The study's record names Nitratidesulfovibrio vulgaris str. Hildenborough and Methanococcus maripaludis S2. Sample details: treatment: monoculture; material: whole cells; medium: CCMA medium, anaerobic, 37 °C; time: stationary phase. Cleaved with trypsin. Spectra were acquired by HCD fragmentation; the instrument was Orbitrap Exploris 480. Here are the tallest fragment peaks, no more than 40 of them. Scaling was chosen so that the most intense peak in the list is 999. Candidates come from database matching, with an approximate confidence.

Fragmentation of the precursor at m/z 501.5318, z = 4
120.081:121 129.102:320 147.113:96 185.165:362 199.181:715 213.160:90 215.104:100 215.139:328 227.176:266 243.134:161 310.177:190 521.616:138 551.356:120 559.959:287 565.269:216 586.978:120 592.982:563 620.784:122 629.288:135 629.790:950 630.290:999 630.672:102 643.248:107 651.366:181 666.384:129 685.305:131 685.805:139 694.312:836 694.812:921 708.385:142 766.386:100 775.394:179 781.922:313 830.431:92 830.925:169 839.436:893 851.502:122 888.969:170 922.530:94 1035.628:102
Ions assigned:
* 120.081 = F immonium
* 129.102 = y1-H2O
* 147.113 = y1
* 185.165 = int(LV-CO)
* 199.181 = a2
* 213.160 = int(LV)
* 215.104 = int(VD)
* 215.139 = int(EL-CO)
* 227.176 = b2
* 243.134 = int(EL)
* 310.177 = y2
* 521.616 = y13³⁺
* 551.356 = y4
* 559.959 = y14³⁺
* 592.982 = y15³⁺
* 630.672 = y16³⁺
* 651.366 = y11²⁺
* 666.384 = y5
* 708.385 = y12²⁺
* 781.922 = y13²⁺
* 830.431 = y14-H2O²⁺
* 830.925 = y14-NH3²⁺
* 839.436 = b7
* 851.502 = y7
* 888.969 = y15²⁺
* 922.530 = y8
* 1035.628 = y9
Interpretation: ILVDFNHELAGKDLKYK, confident, 99%
PTMs: none
Precursor error: +4.7 ppm
Intensity explained: 56%
Bonds covered: 14 of 16
Source protein: peptidylprolyl isomerase (slyD, Q6LZQ2)
Order taken from the database: G11-K12, L14-K15